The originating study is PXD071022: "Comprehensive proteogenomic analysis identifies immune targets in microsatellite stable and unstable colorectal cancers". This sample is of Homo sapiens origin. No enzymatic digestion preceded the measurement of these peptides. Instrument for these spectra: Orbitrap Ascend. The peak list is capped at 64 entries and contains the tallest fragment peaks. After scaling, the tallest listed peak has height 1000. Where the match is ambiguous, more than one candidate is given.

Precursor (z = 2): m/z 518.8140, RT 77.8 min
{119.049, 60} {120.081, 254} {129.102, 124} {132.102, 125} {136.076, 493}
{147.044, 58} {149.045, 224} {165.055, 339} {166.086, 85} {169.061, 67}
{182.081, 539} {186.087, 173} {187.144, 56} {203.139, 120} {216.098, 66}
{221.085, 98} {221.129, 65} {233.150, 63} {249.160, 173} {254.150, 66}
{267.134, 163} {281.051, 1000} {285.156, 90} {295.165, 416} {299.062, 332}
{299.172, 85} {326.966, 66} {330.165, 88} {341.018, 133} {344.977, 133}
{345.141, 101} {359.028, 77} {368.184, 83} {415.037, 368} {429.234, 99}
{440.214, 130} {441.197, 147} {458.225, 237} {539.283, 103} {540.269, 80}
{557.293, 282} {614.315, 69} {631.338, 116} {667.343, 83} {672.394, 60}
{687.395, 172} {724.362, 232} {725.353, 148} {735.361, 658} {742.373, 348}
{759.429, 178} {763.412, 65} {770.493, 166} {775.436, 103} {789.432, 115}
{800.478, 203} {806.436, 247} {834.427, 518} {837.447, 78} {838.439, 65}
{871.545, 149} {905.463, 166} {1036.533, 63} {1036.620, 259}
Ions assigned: 166.086: y(1) +F, 267.134: y(2) +T, 667.343: y(6), 770.493: b(7), 871.545: b(8) +T, 1036.620: prec, 120.081: immonium F
Top candidate: KKLPVGFTF [probable, 90%]
PTMs: none
Calculated mass: 1035.6117 Da
Mass error: +1.7 ppm
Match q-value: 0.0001
Protein match: Hexokinase-1 (HK1, P19367)
Protein's organism: Homo sapiens
Order not shown by the fragments: K1-L3, P4-F7